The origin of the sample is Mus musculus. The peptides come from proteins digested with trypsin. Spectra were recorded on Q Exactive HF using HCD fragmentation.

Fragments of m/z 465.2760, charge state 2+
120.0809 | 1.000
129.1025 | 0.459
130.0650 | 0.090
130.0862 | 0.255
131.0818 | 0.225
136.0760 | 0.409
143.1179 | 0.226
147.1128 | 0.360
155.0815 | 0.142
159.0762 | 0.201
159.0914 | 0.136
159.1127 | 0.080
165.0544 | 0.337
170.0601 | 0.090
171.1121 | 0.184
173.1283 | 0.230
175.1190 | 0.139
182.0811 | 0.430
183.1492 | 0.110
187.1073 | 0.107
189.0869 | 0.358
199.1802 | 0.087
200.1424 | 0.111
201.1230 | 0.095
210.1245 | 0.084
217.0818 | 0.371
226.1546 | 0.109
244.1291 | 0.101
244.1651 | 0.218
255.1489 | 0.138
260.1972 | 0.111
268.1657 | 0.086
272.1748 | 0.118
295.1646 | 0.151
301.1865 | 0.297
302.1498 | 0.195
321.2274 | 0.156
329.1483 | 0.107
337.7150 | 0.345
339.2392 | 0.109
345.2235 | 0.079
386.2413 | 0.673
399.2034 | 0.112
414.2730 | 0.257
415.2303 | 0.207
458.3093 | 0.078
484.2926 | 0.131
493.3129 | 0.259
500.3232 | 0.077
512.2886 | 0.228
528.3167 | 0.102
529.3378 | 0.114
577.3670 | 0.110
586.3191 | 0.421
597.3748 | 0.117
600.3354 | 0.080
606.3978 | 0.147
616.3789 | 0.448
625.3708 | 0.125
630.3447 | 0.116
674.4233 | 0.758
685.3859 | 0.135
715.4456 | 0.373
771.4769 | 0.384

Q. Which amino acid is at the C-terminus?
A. Lysine (K).

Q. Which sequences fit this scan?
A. GTPPGFLLK
How sure: 0.99
Close rivals: n/a

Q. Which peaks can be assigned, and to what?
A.
- y1, 147.1128
- y2, 260.1972
- y5, 577.3670
- y6, 674.4233
- y6++, 337.7150
- y7, 771.4769
- y7++, 386.2413
- b2, 159.0762
- y1-H2O, 129.1025
- y1-NH3, 130.0862
- a2, 131.0818
- int(PGF), 302.1498
- int(PPGF), 399.2034
- int(PGFL), 415.2303
- int(PPGFL), 512.2886
- int(PGFLL), 528.3167
- int(PPGFLL), 625.3708
- F immonium, 120.0809

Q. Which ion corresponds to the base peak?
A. At m/z 120.0809: F immonium, corresponding to the immonium ion of phenylalanine.

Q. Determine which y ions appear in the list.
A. y1, y2, y5, y6 and y7.

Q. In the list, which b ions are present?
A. b2.

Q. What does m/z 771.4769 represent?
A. mz=771.4769; ion=y7; description=the last 7 residues (PPGFLLK), charge 1+